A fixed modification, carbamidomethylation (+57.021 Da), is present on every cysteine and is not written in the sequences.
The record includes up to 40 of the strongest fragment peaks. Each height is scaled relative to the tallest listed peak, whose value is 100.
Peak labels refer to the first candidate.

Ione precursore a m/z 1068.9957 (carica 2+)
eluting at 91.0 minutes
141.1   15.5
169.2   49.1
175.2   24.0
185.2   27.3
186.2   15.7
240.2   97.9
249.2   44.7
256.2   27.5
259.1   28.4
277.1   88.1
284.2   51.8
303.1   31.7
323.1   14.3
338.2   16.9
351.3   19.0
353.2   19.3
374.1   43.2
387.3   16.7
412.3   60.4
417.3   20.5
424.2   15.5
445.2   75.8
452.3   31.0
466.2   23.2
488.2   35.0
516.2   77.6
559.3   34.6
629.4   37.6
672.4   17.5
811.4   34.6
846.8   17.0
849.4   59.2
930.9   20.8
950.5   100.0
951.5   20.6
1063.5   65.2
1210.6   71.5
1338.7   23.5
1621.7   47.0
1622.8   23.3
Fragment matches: y_1 +R at 175.2, y_2 +Y at 338.2, y_3 +Q at 466.2, y_4 +Y at 629.4, y_6 +GY at 849.4, y_7 +T at 950.5, y_8 +I at 1063.5, y_9 +F at 1210.6, y_10 +Q at 1338.7, y_12 +PW at 1621.7, y_12^2+ at 811.4, y_13^2+ +A at 846.8, y_15^2+ +PA at 930.9, b_2 +M(+15.99)E at 277.1, b_3 +P at 374.1, b_4 +A at 445.2, b_5 +A at 516.2, b_2-H2O at 259.1, a_2 at 249.2, a_4 at 417.3, a_5 at 488.2, y_7 iso1 at 951.5, y_12 iso1 at 1622.8
Sequences that fit:
1. M(+15.99)EPAAPWQFITGYYQYR (prob. 65%)
2. M(+15.99)EPAAPWQFLTGYYQYR (prob. 35%)
The sequence fits with Ile and with Leu.
Observed mass: 2135.977 Da

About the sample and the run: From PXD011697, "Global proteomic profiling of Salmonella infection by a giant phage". The sample: organism: Salmonella enterica serovar Typhimurium; material: cells; medium: M9CA medium with glucose. The proteins were cleaved with trypsin. The measurements were made on Orbitrap Fusion Lumos. Low-resolution MS/MS; allow 0.5 m/z on fragment masses.